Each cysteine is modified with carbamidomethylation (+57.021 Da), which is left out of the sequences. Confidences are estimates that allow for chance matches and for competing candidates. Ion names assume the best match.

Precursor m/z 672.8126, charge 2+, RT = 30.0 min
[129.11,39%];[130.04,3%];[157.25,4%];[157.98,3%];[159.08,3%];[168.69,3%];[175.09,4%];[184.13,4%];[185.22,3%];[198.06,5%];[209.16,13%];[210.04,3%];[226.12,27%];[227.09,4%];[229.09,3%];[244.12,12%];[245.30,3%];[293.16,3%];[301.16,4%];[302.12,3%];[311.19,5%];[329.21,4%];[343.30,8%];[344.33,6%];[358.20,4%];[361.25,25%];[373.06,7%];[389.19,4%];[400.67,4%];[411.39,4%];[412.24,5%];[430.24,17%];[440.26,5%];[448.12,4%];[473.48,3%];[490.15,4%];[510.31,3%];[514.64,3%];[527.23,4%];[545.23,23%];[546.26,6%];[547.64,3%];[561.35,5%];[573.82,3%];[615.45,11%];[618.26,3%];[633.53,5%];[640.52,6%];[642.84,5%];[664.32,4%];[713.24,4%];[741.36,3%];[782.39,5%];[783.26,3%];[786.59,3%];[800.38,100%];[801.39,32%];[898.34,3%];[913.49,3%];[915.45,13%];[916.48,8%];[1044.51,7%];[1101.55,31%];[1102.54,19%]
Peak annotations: y1 = 175.09; b2-H2O = 226.12; b2 = 244.12; b3 = 301.16; y2 = 361.25; b4-H2O = 412.24; b4 = 430.24; y3 = 490.15; b5-H2O = 527.23; b5 = 545.23; b5 M+1 = 546.26; y4 = 561.35; y11^2 = 615.45; b7 = 713.24; y7-H2O = 782.39; y7 = 800.38; y7 M+1 = 801.39; y8-NH3 = 898.34; y8 = 915.45; y8 M+1 = 916.48; y9 = 1044.51; y10 = 1101.55; y10 M+1 = 1102.54
Match: DKGEDPAAAEWR, very high
Modifications: none
Chemical formula: C57H85N17O21
Precursor mass error: +0.0 ppm
Intensity explained: 64%
Bonds covered: 10 of 11
Species: Mycolicibacterium smegmatis
Residues the ladder does not order: P6-A7

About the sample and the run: Sample source (organism): Mycolicibacterium smegmatis. Conditions of this sample: material: whole cells; medium: Middlebrook 7H9; time: mid-exponential phase (OD600 0.8); genotype: wild type. Proteolysis: trypsin. MS used: Orbitrap Fusion. MS2 resolution: low (0.5 m/z tolerance).